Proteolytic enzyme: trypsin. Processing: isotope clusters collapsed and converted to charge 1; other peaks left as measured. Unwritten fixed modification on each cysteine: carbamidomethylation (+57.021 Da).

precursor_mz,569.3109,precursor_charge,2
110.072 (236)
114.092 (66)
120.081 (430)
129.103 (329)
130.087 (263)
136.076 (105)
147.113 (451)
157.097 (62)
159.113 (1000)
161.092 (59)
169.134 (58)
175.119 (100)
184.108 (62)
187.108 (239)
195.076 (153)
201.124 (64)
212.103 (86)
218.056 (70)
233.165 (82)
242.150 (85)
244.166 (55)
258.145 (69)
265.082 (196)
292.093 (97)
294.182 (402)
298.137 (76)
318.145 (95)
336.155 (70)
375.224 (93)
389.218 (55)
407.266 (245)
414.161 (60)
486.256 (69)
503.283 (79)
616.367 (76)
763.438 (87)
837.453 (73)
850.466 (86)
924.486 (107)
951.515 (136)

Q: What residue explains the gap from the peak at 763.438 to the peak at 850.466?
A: Measured gap 87.028 versus residue mass 87.032: a match to serine (S).

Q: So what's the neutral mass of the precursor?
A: Mass (neutral) 1136.607 Da, computed as (m/z − 1.00728) × 2.

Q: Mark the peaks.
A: 147.113 [y1], 375.224 [y3], 503.283 [y4], 616.367 [y5], 763.438 [y6], 850.466 [y7], 951.515 [y8], 187.108 [b2], 129.103 [y1-H2O], 130.087 [y1-NH3], 258.145 [y2-H2O], 486.256 [y4-NH3], 159.113 [a2], 201.124 [int VT], 242.150 [int IQ], 318.145 [int TSF-H2O], 336.155 [int TSF], 389.218 [int FIQ], 120.081 [Imm-F]

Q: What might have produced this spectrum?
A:
- SVTSFIQVEK [0.99]

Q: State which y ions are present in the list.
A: y1, y3, y4, y5, y6, y7 and y8.

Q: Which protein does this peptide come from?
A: Muscle-specific protein 300 kDa isoform X1 (LOC118265080, A0A9R0F4L3, Spodoptera frugiperda), residues 11417 to 11426 (not unique: other genes encoding it, 1).